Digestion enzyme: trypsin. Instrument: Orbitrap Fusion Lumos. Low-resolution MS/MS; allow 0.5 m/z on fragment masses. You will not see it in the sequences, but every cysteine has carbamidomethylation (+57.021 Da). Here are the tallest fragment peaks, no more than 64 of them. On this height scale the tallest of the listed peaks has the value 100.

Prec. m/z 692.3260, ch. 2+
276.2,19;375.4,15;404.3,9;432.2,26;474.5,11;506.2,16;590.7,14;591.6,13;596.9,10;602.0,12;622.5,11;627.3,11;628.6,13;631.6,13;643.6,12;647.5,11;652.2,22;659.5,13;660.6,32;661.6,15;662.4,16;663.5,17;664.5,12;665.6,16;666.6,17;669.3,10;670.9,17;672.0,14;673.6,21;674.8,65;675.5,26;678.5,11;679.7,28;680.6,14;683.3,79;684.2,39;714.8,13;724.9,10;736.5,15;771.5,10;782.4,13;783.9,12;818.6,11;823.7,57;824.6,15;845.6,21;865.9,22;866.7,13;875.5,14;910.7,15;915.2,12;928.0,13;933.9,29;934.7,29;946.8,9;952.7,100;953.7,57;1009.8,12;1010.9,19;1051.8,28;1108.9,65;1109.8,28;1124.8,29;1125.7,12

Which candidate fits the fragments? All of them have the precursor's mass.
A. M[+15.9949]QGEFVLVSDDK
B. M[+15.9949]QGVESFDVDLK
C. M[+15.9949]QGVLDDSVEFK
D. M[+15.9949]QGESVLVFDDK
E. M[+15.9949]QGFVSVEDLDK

The peptide is M[+15.9949]QGVESFDVDLK (B). b and y ions matched to peaks: 3 for A, 12 for B, 6 for C, 4 for D and 6 for E.

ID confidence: 0.99
Peak annotations:
276.2 → b2
375.4 → y3
432.2 → b4
474.5 → y4
683.3 → parent-H2O++
736.5 → y6
823.7 → y7
824.6 → y7 13C
910.7 → b8
952.7 → y8
953.7 → y8 13C
1009.8 → b9
1051.8 → y9
1108.9 → y10
1109.8 → y10 13C
1124.8 → b10
1125.7 → b10 13C